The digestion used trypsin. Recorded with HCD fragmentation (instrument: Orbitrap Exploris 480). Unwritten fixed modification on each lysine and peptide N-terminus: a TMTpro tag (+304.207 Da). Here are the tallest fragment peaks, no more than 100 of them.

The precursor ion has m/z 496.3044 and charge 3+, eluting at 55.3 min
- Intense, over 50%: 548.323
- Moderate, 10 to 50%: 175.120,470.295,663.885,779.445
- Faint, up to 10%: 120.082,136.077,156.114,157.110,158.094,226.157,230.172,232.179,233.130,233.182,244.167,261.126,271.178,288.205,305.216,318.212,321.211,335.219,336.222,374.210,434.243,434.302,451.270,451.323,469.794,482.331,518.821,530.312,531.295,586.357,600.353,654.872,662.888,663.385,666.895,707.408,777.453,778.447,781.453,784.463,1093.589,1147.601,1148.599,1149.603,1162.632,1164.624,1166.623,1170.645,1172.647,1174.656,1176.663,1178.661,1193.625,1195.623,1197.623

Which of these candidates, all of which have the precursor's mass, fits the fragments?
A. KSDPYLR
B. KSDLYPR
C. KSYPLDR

Candidate A.

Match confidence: high, 95%
Identified fragments:
136.077,imm Y
157.110,y1-H2O
158.094,y1-NH3
175.120,y1
233.130,int. PY-CO
261.126,int. PY
271.178,y2-NH3
288.205,y2
305.216,whole tag
374.210,int. PYL
434.243,y3-NH3
451.270,y3
470.295,b3++
518.821,b4++
530.312,y4-H2O
531.295,y4-NH3
548.323,y4
600.353,b5++